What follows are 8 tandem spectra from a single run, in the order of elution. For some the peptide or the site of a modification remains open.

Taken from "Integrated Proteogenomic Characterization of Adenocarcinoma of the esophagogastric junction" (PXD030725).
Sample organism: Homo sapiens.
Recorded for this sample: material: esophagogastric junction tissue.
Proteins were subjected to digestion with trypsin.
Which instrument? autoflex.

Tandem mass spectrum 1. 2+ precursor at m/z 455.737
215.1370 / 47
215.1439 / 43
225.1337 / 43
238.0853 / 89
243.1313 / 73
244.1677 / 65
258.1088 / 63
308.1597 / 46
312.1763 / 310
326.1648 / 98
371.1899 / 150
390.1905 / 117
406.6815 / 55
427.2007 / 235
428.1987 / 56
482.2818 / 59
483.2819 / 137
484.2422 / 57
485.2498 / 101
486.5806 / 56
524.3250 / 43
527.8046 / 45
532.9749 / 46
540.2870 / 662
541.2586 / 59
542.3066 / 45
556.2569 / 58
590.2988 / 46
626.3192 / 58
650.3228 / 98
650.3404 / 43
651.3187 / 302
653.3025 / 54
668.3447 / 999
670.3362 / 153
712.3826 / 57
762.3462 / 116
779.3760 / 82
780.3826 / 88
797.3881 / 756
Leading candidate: LEQLDHR
Confidence: 99%
Alternative assignments: none
Calculated mass: 909.4668 Da
Share of listed intensity explained: 69%
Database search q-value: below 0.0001
From protein: Negative elongation factor B (NELFB, Q8WX92)
Precursor neutral mass: 909.459 Da
Matched peaks:
| m/z | ion |
|---|---|
| 215.1370 | a2 |
| 243.1313 | b2 |
| 258.1088 | internal EQ |
| 312.1763 | y2 |
| 326.1648 | y5-NH3^2+ |
| 371.1899 | b3 |
| 390.1905 | y6-H2O^2+ |
| 427.2007 | y3 |
| 540.2870 | y4 |
| 650.3404 | y5-H2O |
| 651.3187 | y5-NH3 |
| 668.3447 | y5 |
| 779.3760 | y6-H2O |
| 797.3881 | y6 |

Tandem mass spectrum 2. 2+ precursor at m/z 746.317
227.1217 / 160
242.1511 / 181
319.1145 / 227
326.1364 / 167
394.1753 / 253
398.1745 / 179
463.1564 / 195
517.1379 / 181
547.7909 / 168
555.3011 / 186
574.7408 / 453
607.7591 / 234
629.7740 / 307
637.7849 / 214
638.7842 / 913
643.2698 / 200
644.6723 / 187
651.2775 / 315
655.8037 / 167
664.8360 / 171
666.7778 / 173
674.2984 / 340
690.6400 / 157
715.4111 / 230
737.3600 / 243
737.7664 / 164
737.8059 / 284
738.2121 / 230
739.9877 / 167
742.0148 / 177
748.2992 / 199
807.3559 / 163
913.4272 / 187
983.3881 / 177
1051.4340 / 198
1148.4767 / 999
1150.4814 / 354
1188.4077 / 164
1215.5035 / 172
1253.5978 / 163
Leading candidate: NTQPEDGVEMDTR
Confidence: 90%
Alternative assignments: none
Calculated mass: 1490.6307 Da
Share of listed intensity explained: 36%
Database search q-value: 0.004
From protein: Leukocyte immunoglobulin-like receptor subfamily B member 4 (LILRB4, Q8NHJ6)
Precursor neutral mass: 1490.619 Da
Matched peaks:
| m/z | ion |
|---|---|
| 574.7408 | y10^2+ |
| 629.7740 | y11-H2O^2+ |
| 638.7842 | y11^2+ |
| 651.2775 | y5 |
| 737.8059 | p-NH3^2+ |
| 807.3559 | y7 |
| 1051.4340 | y9 |
| 1148.4767 | y10 |

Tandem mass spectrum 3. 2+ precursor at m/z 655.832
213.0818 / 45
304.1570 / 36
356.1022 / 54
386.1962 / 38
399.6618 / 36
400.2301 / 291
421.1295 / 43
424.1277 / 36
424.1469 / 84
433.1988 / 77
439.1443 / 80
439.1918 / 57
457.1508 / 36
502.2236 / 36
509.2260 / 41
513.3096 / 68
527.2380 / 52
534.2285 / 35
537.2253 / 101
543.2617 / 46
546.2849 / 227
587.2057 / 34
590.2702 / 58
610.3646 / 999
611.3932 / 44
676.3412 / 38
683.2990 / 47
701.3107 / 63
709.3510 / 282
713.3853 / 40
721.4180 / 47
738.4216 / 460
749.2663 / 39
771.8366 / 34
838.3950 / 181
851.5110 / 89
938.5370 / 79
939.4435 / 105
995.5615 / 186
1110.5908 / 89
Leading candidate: EADGSLQPLPQR
Confidence: 99%
Alternative assignments: none
Calculated mass: 1309.6626 Da
Share of listed intensity explained: 53%
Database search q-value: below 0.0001
From protein: Alanine--tRNA ligase, mitochondrial (AARS2, Q5JTZ9)
Precursor neutral mass: 1309.649 Da
Matched peaks:
| m/z | ion |
|---|---|
| 400.2301 | y3 |
| 513.3096 | y4 |
| 610.3646 | y5 |
| 683.2990 | b7-H2O |
| 701.3107 | b7 |
| 738.4216 | y6 |
| 851.5110 | y7 |
| 938.5370 | y8 |
| 995.5615 | y9 |
| 1110.5908 | y10 |

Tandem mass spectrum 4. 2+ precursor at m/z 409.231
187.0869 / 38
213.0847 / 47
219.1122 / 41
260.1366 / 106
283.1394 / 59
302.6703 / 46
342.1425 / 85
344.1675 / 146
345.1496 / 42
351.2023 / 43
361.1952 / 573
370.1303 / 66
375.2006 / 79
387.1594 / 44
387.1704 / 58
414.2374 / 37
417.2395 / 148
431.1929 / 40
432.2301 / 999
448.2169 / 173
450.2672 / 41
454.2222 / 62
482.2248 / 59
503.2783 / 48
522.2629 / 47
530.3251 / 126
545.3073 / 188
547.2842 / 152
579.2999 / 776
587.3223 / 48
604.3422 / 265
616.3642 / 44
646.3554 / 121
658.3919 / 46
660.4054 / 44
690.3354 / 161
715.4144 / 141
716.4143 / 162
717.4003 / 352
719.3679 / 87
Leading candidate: TWLVGNK
Confidence: 90%
Alternative assignments: none
Calculated mass: 816.4494 Da
Share of listed intensity explained: 9%
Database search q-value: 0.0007
From protein: Tuberin (TSC2, P49815)
Precursor neutral mass: 816.447 Da
Matched peaks:
| m/z | ion |
|---|---|
| 260.1366 | a2 |
| 417.2395 | y4 |
| 530.3251 | y5 |
| 716.4143 | y6 |

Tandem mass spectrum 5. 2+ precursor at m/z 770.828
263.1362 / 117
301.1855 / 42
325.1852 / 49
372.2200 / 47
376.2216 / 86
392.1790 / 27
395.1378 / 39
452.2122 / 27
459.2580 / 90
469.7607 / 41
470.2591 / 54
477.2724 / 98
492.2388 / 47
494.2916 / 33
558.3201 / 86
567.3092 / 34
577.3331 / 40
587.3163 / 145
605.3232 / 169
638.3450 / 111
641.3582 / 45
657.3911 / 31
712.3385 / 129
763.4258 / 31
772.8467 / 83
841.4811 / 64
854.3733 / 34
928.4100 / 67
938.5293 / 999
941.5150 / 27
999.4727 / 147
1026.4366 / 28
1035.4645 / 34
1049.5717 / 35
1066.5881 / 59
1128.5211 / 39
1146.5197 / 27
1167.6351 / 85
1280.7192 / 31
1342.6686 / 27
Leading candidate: SC(+57.02)FFASEPYYNR
Confidence: 90%
Alternative assignments: none
Calculated mass: 1539.6453 Da
Share of listed intensity explained: 9%
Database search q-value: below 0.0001
From protein: Isoform Sp100-C of Nuclear autoantigen Sp-100 (SP100, P23497-4)
Precursor neutral mass: 1539.641 Da
Matched peaks:
| m/z | ion |
|---|---|
| 395.1378 | b3 |
| 712.3385 | y5 |
| 928.4100 | y7 |
| 1128.5211 | y9-H2O |
| 1146.5197 | y9 |

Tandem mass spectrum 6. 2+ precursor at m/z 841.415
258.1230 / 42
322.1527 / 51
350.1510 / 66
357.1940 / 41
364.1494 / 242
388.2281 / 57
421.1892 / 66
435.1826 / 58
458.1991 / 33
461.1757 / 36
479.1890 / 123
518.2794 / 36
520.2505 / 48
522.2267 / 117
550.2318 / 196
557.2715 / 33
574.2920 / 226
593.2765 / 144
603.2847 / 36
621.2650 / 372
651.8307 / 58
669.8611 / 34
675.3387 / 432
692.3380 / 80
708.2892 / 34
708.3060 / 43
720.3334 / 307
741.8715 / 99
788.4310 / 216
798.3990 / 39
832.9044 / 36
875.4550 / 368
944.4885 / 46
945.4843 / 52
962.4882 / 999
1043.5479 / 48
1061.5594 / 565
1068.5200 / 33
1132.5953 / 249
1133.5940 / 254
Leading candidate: AEYWAVSSLTGENVR
Confidence: 99%
Alternative assignments: none
Calculated mass: 1680.8107 Da
Share of listed intensity explained: 87%
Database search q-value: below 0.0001
From protein: Ras-related protein Rab-34 (RAB34, Q9BZG1)
Precursor neutral mass: 1680.815 Da
Matched peaks:
| m/z | ion |
|---|---|
| 258.1230 | internal WA |
| 322.1527 | internal YW-CO |
| 350.1510 | internal YW |
| 357.1940 | internal WAV |
| 364.1494 | b3 |
| 388.2281 | y3 |
| 421.1892 | internal YWA |
| 479.1890 | internal EYW |
| 520.2505 | internal YWAV |
| 550.2318 | b4 |
| 557.2715 | y5-NH3 |
| 574.2920 | y5 |
| 621.2650 | b5 |
| 675.3387 | y6 |
| 692.3380 | a6 |
| 720.3334 | b6 |
| 788.4310 | y7 |
| 832.9044 | p-NH3^2+ |
| 875.4550 | y8 |
| 944.4885 | y9-H2O |
| 945.4843 | y9-H2O isotope |
| 962.4882 | y9 |
| 1043.5479 | y10-H2O |
| 1061.5594 | y10 |
| 1132.5953 | y11 |
| 1133.5940 | y11 isotope |

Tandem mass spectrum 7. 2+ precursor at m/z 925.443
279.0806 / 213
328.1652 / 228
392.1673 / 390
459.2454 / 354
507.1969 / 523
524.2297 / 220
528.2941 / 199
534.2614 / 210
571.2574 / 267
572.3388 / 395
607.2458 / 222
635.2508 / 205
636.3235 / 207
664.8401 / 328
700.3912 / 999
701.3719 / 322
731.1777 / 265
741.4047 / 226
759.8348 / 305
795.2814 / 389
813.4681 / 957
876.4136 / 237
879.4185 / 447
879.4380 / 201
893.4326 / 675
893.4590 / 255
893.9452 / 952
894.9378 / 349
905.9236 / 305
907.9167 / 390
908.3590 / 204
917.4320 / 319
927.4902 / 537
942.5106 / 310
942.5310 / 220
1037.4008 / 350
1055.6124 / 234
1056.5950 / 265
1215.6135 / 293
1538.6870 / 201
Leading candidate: M(+15.99)MLDQC(+57.02)LELQLFHR
Confidence: 55%
Alternative assignments: MM(+15.99)LDQC(+57.02)LELQLFHR 40%
From protein: Spectrin alpha chain, non-erythrocytic 1 (SPTAN1, Q13813)
Precursor neutral mass: 1848.871 Da
Matched peaks (first sequence):
| m/z | ion |
|---|---|
| 279.0806 | b2 |
| 328.1652 | b3-CH4SO |
| 392.1673 | b3 |
| 459.2454 | y3 |
| 507.1969 | b4 |
| 528.2941 | y8^2+ |
| 572.3388 | y4 |
| 635.2508 | b5 |
| 700.3912 | y5 |
| 795.2814 | b6 |
| 813.4681 | y6 |
| 893.4326 | p-CH4SO^2+ |
| 908.3590 | b7 |
| 942.5106 | y7 |
| 1037.4008 | b8 |
| 1055.6124 | y8 |
| 1215.6135 | y9 |
| 1538.6870 | b12 |

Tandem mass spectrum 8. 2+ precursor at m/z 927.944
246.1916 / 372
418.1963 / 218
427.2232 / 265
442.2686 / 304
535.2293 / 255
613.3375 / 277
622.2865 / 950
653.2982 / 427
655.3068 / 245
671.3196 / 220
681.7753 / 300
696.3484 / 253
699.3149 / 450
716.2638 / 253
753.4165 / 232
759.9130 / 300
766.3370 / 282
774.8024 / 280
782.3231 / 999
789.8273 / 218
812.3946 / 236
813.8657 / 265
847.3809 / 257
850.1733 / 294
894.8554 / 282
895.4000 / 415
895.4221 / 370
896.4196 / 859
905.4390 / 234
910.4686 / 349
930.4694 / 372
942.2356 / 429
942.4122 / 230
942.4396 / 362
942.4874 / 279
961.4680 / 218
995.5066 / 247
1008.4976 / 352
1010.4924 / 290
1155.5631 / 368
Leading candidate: GAISFSSSSALFGC(+57.02)PNPR
Confidence: 50%
Alternative assignments: PGTDQHQM(+15.99)LTQGAGNRK 10%
Precursor neutral mass: 1853.873 Da
Matched peaks (first sequence):
| m/z | ion |
|---|---|
| 847.3809 | y7 |
| 895.4221 | b10 |
| 1008.4976 | b11 |
| 1155.5631 | b12 |